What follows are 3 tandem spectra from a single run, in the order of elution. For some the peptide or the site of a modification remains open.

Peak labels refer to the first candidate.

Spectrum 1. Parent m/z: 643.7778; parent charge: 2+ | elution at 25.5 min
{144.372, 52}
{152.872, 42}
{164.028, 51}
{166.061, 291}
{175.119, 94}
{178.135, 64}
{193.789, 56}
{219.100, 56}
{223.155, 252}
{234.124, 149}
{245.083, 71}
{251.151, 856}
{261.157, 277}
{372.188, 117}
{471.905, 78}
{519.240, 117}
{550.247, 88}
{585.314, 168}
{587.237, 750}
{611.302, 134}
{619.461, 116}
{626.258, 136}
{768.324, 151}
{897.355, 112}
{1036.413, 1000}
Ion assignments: 223.155 is a2+; 251.151 is b2+; 261.157 is y2+; 372.188 is y3-H2O+; 519.240 is y4+; 587.237 is y10++; 768.324 is b7+; 897.355 is b8+; 1036.413 is y9+
Hits:
1) LHGDESEEENK	95%
Precursor mass error: -0.9 ppm | Intensity explained: 69%

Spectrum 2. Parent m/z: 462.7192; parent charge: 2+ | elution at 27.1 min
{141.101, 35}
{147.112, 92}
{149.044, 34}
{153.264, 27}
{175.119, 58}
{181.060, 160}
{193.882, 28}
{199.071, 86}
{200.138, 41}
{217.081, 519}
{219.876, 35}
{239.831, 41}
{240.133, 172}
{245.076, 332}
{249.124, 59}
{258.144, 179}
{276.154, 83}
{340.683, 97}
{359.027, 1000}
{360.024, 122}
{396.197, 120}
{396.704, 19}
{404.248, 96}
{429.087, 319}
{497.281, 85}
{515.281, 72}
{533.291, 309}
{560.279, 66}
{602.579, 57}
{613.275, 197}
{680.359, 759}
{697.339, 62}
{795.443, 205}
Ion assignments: 147.112 is y1+; 217.081 is a2+; 245.076 is b2+; 258.144 is y2-H2O+; 276.154 is y2+; 340.683 is y5++; 396.197 is y6-H2O++; 404.248 is y3+; 515.281 is y4-H2O+; 533.291 is y4+; 680.359 is y5+
Hits:
1) DEFEKEK	90%
Precursor mass error: +0.2 ppm | Intensity explained: 48%

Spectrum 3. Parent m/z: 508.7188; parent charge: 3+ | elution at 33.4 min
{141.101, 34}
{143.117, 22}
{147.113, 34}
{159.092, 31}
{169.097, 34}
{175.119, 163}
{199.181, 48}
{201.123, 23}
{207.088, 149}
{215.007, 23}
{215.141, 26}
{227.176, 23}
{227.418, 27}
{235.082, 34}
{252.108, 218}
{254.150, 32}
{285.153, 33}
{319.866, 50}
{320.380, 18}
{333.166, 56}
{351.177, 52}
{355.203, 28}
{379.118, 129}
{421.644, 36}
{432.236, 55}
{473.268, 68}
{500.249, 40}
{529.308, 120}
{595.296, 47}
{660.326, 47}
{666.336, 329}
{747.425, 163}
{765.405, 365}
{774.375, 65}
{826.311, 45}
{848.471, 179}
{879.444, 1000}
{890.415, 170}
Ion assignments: no assignments
Hits: not identified

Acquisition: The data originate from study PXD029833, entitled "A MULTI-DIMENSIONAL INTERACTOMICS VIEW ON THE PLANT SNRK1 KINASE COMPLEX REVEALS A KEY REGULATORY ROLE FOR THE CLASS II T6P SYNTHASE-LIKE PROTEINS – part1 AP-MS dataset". In terms of species, the sample is from Arabidopsis thaliana. enzyme=trypsin.